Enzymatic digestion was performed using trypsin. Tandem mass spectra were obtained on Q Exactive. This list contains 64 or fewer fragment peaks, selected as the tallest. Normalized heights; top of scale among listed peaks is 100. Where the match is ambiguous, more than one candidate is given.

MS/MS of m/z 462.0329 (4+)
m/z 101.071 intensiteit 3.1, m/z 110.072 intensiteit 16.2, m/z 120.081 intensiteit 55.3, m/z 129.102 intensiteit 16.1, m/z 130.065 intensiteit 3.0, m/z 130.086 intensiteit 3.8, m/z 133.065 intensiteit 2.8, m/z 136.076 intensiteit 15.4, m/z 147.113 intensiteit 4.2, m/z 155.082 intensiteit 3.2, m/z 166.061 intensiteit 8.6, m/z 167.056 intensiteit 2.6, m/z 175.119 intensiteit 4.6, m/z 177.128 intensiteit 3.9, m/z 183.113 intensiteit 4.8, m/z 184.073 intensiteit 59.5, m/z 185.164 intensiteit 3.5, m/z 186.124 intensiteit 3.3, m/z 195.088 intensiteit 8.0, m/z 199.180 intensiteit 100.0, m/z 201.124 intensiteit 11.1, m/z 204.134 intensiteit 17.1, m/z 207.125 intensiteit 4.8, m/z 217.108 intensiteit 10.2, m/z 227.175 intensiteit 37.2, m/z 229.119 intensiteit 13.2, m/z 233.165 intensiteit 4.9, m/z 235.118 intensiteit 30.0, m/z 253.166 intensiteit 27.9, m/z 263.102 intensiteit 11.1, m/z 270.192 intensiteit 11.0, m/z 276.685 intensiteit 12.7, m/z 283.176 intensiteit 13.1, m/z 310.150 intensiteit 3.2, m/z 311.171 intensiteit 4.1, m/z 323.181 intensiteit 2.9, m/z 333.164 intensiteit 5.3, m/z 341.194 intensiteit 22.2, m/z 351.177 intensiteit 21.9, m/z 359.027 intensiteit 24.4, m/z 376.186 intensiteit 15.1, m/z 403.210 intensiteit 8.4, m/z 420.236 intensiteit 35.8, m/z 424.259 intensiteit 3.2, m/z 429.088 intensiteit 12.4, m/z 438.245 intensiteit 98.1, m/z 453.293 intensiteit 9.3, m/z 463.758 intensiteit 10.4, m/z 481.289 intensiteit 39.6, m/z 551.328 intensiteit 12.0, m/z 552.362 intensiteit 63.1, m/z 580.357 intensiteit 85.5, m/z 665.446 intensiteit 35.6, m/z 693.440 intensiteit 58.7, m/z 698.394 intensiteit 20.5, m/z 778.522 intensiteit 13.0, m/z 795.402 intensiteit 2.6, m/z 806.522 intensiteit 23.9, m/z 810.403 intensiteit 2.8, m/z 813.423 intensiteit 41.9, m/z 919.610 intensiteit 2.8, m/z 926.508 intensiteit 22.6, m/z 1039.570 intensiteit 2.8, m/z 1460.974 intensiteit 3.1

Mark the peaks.
y1 +K at 147.113 | y2 +G at 204.134 | y3 +H at 341.194 | y4 +P at 438.245 | y5 +L at 551.328 | y6 +F at 698.394 | y7 +D at 813.423 | y8 +L at 926.508 | y8^2 at 463.758 | b2 +LR at 270.192 | b5 +PGG at 481.289 | b6 +V at 580.357 | b7 +L at 693.440 | b8 +L at 806.522 | b9 +I at 919.610 | y1-H2O at 129.102 | y1-NH3 at 130.086 | y2-H2O at 186.124 | y3-H2O at 323.181 | y4-H2O at 420.236 | b2-NH3 at 253.166 | b3-H2O^2 at 175.119 | a5 at 453.293 | a6 at 552.362 | a7 at 665.446 | int PG at 155.082 | int HG at 195.088 | int LL-CO at 199.180 | int LD-CO at 201.124 | int PH-CO at 207.125 | int LL at 227.175 | int LD at 229.119 | int PH at 235.118 | int DF at 263.102 | int PGGV at 311.171 | int LDF at 376.186 | immonium H at 110.072 | immonium F at 120.081

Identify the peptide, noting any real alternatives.
LRPGGVLLILDFLPHGK
Posterior probability: 99%

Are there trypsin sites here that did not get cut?
No missed sites.

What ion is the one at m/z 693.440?
It is b7 at m/z 693.440: the first 7 residues (LRPGGVL), charge 1+.